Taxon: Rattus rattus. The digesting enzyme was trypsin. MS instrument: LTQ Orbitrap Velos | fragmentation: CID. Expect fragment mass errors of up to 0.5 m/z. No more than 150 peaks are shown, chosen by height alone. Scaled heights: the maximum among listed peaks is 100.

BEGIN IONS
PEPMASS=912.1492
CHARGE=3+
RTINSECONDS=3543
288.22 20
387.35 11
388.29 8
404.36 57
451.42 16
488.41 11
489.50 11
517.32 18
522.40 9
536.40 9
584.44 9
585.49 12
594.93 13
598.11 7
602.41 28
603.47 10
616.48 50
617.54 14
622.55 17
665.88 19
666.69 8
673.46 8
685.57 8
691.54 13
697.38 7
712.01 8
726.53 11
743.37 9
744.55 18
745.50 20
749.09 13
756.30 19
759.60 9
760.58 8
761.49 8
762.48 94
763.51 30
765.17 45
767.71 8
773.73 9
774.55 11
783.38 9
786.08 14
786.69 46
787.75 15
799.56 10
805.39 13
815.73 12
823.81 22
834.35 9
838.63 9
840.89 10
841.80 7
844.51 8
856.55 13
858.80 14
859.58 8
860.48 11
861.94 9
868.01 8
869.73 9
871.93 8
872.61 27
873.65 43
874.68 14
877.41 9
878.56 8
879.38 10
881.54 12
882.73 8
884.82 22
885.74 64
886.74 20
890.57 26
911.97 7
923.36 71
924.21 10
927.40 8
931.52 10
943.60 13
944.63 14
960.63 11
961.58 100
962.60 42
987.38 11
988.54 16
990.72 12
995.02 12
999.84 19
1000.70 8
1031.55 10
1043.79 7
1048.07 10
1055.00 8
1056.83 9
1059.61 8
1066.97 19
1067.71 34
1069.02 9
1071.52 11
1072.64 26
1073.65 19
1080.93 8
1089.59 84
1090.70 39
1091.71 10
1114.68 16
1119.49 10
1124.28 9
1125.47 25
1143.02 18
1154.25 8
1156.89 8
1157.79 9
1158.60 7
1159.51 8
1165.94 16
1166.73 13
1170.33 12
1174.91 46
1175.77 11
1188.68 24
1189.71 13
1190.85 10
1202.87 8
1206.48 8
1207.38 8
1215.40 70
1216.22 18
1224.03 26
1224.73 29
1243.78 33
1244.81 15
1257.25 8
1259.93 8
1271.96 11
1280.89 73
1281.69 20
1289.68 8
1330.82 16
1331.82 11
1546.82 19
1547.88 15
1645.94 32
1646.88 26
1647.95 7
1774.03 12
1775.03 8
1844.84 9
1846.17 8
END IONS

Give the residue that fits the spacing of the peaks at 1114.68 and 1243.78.
The spacing comes out at 129.10. That corresponds to glutamate (E), residue mass 129.04.

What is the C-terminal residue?
Arginine, i.e. R.

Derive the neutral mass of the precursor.
Multiplying (m/z − 1.00728) by 3 gives a neutral mass of 2733.426 Da.

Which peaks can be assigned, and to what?
y2 at 288.22, y3 at 387.35, y4 at 488.41, y5 at 602.41, y6 at 762.48, y7 at 890.57, y8 at 961.58, y9 at 1089.59, y10 at 1188.68, y10^2 at 594.93, y18^2 at 1031.55, b1 at 404.36, b3 at 616.48, b4 at 673.46, b5 at 786.69, b6 at 885.74, b8 at 1114.68, b9 at 1243.78, b10 at 1330.82, b12 at 1546.82, b13 at 1645.94, b13^2 at 823.81, b14 at 1774.03, b15^2 at 923.36, b16^2 at 987.38, b18^2 at 1124.28, b19^2 at 1174.91, b21^2 at 1280.89, y5-H2O at 584.44, y8-H2O at 943.60, y9-NH3 at 1072.64, b12-H2O^2 at 765.17, b20-H2O^2 at 1215.40, y5 iso1 at 603.47, b3 iso1 at 617.54, y6 iso1 at 763.51, b5 iso1 at 787.75, b6 iso1 at 886.74, y8 iso1 at 962.60, y9-NH3 iso1 at 1073.65, y9 iso1 at 1090.70, y10 iso1 at 1189.71, b9 iso1 at 1244.81, b10 iso1 at 1331.82, b12 iso1 at 1547.88, b13 iso1 at 1646.88, b14 iso1 at 1775.03

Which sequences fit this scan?
1. [+304.2054]-VLVGLVNDESSEVQAQC[+57.0215]NTVLR [99%]

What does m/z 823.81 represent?
The peak at m/z 823.81 belongs to b13^2, i.e. the first 13 residues (VLVGLVNDESSEV), charge 2+.

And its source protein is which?
TELO2-interacting protein 1 homolog (Tti1, A6JWU6, Rattus norvegicus), residues 335 to 356.